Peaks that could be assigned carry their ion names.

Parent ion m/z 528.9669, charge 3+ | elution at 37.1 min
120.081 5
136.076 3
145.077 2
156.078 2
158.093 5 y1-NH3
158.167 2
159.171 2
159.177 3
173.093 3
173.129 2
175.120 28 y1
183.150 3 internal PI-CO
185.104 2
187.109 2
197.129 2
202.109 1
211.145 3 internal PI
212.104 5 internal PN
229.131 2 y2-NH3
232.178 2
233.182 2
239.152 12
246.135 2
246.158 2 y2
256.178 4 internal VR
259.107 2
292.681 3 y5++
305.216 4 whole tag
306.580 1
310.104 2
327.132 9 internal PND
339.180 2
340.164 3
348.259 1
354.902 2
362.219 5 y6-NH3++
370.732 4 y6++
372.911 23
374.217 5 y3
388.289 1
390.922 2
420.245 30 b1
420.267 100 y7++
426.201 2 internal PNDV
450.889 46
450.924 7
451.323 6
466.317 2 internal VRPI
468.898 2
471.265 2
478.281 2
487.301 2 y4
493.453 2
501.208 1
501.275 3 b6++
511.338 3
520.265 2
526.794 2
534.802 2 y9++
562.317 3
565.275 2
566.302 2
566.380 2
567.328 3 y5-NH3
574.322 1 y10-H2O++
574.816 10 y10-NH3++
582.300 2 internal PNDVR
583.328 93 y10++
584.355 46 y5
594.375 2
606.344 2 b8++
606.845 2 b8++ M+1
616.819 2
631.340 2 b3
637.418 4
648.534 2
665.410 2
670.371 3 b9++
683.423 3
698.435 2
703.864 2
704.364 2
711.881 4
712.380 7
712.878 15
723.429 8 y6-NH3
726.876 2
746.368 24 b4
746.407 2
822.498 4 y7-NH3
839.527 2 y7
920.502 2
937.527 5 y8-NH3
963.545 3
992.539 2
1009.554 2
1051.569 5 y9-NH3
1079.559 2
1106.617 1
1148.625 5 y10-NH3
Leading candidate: [+304.2071]-DPNDVRPIQAR 99%
Monoisotopic mass: 1583.8704 Da
Cleavages seen: 10 of 10
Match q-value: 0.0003
From protein: Pinin (Pnn, O35691)
Residues whose order the peaks leave open: none

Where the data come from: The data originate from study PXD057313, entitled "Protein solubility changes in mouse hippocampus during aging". Taxon: Mus musculus. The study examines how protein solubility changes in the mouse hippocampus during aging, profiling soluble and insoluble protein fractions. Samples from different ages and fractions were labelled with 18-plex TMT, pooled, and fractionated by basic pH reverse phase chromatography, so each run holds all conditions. The protease here was trypsin. Acquisition: HCD on Orbitrap Exploris 480.